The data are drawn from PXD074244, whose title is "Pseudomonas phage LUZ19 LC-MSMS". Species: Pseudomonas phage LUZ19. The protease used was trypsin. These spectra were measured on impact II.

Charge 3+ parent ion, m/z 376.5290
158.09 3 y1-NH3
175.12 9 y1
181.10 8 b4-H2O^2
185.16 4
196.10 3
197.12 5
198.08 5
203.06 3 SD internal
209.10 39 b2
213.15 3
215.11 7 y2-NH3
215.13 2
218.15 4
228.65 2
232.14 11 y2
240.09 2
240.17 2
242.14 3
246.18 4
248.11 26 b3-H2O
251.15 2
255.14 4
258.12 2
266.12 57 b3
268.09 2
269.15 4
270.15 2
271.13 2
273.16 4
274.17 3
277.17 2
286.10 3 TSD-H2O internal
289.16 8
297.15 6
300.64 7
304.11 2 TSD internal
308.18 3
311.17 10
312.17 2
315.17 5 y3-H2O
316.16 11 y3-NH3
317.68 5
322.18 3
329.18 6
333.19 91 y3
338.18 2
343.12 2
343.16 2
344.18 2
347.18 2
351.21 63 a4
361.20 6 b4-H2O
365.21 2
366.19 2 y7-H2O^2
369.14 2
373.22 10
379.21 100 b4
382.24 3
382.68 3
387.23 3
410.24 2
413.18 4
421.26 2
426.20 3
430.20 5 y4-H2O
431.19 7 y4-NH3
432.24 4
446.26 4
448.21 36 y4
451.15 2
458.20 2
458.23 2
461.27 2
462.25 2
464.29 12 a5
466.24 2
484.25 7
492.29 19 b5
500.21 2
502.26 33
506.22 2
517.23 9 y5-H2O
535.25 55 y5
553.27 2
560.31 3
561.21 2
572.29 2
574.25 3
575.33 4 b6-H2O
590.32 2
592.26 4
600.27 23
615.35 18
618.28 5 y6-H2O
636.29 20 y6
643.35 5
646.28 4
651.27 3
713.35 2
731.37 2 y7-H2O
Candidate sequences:
1. HAGLLTSDTGR - 99%
PTMs: none
Monoisotopic mass: 1126.5731 Da
Precursor error: -7.0 ppm
Matched intensity: 68%
Source protein: Internal virion protein (gp36, A9J7C3)
Taxon: Pseudomonas phage
Order taken from the database: H1-A2